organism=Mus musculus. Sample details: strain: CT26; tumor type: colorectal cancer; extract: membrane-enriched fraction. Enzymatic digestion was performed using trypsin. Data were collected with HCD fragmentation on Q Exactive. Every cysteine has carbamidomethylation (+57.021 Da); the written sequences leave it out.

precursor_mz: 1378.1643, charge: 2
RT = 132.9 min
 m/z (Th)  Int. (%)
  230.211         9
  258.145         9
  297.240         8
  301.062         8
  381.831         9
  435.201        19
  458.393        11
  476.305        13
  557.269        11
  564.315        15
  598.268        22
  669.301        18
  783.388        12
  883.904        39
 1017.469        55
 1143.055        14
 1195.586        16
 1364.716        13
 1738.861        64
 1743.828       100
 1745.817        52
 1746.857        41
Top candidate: PVMSGPGLYDPTTIMNADILAYCQK, highly likely, 90%
Mods: only the fixed ones
Chemical formula: C121H191N29O38S3
Theoretical neutral mass: 2754.3067 Da
Precursor error: +2.7 ppm
Explained intensity: 46%
Protein match: Protein cornichon homolog 1 (Cnih1, O35372)
Protein's organism: Mus musculus
Residues whose order the peaks leave open: P1-D10, P11-M15, N16-A17, D18-L20, C23-K25
Annotation:
y(15)	1738.861
b(10)	1017.469
b(17)	1745.817
y(4)	598.268
y(3)	435.201
y(5)	669.301
y(10)	1195.586
y(2)-17	258.145